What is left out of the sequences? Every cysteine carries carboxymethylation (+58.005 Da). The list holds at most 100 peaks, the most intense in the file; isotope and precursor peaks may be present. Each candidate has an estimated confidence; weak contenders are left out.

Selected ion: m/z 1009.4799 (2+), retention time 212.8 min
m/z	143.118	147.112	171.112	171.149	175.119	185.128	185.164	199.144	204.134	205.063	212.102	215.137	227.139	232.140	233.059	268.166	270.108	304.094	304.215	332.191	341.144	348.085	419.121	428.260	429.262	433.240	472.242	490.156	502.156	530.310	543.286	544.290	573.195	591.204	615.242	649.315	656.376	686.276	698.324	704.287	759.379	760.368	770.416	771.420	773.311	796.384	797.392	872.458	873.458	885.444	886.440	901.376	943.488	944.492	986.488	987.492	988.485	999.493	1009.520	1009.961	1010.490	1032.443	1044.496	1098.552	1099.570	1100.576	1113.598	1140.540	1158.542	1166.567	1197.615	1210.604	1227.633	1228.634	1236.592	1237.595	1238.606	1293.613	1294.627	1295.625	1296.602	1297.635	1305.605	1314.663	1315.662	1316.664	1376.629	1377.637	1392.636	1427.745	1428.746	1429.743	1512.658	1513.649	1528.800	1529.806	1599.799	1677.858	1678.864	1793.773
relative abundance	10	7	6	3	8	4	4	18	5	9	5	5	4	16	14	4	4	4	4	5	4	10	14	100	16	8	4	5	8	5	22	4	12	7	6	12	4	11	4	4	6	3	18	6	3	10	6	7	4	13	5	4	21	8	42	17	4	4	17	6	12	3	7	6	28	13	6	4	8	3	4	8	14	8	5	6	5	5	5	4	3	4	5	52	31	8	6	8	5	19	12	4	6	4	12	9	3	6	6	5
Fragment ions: y1 at 175.119 | y2 at 232.140 | y4 at 428.260 | y5 at 543.286 | y6 at 656.376 | y7 at 770.416 | y8 at 885.444 | y9 at 986.488 | y10 at 1099.570 | y11 at 1227.633 | y12 at 1314.663 | y13 at 1427.745 | y14 at 1528.800 | b2 at 233.059 | b3 at 304.094 | b4 at 419.121 | b5 at 490.156 | b6 at 591.204 | b7 at 704.287 | y11-NH3 at 1210.604 | y12-NH3 at 1297.635 | y12-NH3++ at 649.315 | b6-H2O at 573.195 | b7-H2O at 686.276 | b8-H2O at 773.311 | b9-H2O at 901.376 | a2 at 205.063 | int TL at 215.137 | int CAD at 348.085 | y4 M+1 at 429.262 | y5 M+1 at 544.290 | y7 M+1 at 771.420 | y8 M+1 at 886.440 | y9 M+1 at 987.492 | y10 M+1 at 1100.576 | y11 M+1 at 1228.634 | y12 M+1 at 1315.662 | y12 M+2 at 1316.664 | y13 M+1 at 1428.746 | y13 M+2 at 1429.743 | y14 M+1 at 1529.806
Hits:
1) ACADATLSQITN[+0.9840]NIDPVGR, 98%
Modified residues: deamidation on N12
Calculated mass: 2016.9422 Da
Backbone bonds with an ion: 16 of 18
Protein: Guanine nucleotide-binding protein G(I)/G(S)/G(T) subunit beta-1 (Gnb1, P62874)
Protein positions: 24-42
Species: Mus musculus
Order taken from the database: A1-C2, P16-V17

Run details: Organisms in this study: Callithrix jacchus and Mus musculus. Experimental condition: health: normal; time: adult; extract: postsynaptic density fraction. Digestion enzyme: trypsin. Peptides were fragmented with HCD and the spectra were recorded on Q Exactive HF-X.